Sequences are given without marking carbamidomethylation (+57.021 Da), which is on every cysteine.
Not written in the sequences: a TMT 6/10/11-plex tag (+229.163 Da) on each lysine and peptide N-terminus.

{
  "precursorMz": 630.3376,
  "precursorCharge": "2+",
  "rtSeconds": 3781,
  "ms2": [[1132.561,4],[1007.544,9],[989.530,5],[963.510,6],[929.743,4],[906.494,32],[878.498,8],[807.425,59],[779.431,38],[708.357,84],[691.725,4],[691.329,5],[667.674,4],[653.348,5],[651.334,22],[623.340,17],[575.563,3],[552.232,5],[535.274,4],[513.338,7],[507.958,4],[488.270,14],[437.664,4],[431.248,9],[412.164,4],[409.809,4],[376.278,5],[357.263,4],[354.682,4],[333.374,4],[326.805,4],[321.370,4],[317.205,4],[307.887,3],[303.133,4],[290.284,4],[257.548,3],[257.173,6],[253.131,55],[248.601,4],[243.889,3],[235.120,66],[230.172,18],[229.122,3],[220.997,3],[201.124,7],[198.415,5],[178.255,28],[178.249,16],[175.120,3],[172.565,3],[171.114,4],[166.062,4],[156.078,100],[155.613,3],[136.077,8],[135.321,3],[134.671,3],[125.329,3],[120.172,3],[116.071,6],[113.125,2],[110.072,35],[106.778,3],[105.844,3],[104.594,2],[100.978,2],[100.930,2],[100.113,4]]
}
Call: SNGYGVVTPH
Confidence in the match: 0.99
Lower-ranked matches: none close
Modifications: only the fixed ones; Bonds covered: 9 of 9; Source protein: Stage IV sporulation protein A (Dhaf_3378, B8G2P6); Residues: 364-373; Taxon: Desulfitobacterium hafniense; Neutral mass: 1258.661 Da; Peptide ends: one end was not made by the enzyme
Matched peaks: y1 156.078, y2 253.131, b1 317.205, b2 431.248, b3 488.270, b4 651.334, b5 708.357, b6 807.425, b7 906.494, b8 1007.544, y2-18 235.120, b5-17 691.329, b8-18 989.530, a4 623.340, a6 779.431, a7 878.498, VT internal 201.124, imm. H 110.072, imm. Y 136.077, cleaved tag 230.172

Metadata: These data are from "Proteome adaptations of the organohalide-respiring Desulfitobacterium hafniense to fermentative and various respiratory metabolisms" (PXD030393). Organism of origin: Desulfitobacterium hafniense DCB-2. For digestion, trypsin was used. Precursors were fragmented using HCD; instrument: Orbitrap Fusion Lumos.